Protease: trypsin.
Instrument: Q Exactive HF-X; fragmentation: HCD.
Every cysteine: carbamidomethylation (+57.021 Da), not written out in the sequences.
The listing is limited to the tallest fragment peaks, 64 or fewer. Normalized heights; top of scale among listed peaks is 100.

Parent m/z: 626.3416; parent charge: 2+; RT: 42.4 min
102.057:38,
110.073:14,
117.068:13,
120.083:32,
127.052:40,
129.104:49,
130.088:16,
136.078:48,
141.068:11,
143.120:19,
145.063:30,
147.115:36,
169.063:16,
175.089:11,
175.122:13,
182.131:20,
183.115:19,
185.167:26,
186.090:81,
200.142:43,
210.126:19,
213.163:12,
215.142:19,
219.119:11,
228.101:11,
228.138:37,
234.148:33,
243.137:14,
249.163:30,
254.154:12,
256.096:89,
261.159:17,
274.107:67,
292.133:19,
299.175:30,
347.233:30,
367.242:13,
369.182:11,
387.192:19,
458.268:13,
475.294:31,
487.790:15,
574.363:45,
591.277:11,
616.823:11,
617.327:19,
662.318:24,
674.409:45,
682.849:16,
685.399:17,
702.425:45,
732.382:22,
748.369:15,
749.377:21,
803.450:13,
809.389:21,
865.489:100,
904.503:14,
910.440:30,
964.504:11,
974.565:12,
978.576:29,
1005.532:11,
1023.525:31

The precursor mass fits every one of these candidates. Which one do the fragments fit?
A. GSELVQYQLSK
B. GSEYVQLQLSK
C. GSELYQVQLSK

(C)
The matched b and y ions number 9 for A, 7 for B and 11 for C.

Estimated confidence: 0.99
Annotation: {"147.115": "y1", "234.148": "y2", "347.233": "y3", "475.294": "y4", "574.363": "y5", "702.425": "y6", "865.489": "y7", "978.576": "y8", "145.063": "b2", "274.107": "b3", "387.192": "b4", "129.104": "y1-18", "130.088": "y1-17", "458.268": "y4-17", "685.399": "y6-17", "127.052": "b2-18", "256.096": "b3-18", "369.182": "b4-18", "117.068": "a2", "200.142": "int. QV-28", "215.142": "int. EL-28", "228.138": "int. QV", "243.137": "int. EL", "292.133": "int. YQ", "102.057": "imm(E)", "136.078": "imm(Y)"}